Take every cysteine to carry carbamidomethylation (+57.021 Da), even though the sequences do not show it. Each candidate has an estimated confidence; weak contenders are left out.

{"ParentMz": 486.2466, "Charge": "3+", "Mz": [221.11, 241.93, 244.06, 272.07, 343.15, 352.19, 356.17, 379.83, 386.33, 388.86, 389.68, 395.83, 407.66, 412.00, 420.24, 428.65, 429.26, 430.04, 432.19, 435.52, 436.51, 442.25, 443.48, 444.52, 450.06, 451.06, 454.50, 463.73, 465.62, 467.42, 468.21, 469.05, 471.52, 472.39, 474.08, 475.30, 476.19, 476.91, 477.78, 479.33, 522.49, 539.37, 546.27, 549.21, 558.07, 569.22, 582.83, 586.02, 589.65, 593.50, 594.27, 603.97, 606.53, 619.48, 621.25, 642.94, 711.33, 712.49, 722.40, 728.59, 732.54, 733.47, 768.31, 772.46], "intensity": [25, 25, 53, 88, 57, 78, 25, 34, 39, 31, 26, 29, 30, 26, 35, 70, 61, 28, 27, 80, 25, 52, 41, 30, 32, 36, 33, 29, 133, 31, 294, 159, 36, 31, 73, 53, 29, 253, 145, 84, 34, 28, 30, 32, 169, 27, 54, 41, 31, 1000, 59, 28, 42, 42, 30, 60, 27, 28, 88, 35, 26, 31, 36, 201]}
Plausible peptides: {"DGVAMLGGPHFEVK": 0.99}
Molecular formula: C65H101N17O19S
Monoisotopic mass: 1455.7180 Da
Precursor mass error: -0.0 ppm
Intensity explained: 36%
Precursor neutral mass: 1455.718 Da
Ions assigned: b3+ = 272.07; b4+ = 343.15; b10++ = 468.21; b5+ = 474.08; y10++ = 558.07; y11++ = 593.50

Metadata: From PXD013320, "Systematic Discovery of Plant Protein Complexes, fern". Organism: Ceratopteris richardii. The sample: run type: fraction series; material: frond extract; extract: native extract, size exclusion chromatography. Protein digestion was performed with trypsin. Analysis was carried out on Orbitrap Fusion. Fragment m/z values are accurate only to about 0.5.